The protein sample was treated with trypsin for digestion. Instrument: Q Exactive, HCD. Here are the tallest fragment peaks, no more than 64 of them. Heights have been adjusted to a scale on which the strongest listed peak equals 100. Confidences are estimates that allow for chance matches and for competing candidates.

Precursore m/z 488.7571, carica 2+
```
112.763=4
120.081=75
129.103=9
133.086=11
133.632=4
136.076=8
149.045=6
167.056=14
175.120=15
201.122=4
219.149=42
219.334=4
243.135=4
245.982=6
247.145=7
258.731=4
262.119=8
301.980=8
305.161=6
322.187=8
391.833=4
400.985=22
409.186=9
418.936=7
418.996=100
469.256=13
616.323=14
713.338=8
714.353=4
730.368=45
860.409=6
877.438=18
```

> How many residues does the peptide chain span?
Residues: 7.

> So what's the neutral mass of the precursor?
Result 975.500 Da; calc: (m/z − 1.00728) × 2.

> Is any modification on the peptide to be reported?
Modifications to report: none.

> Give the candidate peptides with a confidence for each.
VFNFFFR (high, 99%)

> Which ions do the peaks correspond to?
{"120.081": "imm. F", "730.368": "y5", "219.149": "a2", "877.438": "y6", "175.120": "y1", "616.323": "y4", "469.256": "y3", "409.186": "int FNF", "322.187": "y2", "713.338": "y5-NH3", "262.119": "int FN", "247.145": "b2", "860.409": "y6-NH3", "305.161": "y2-NH3"}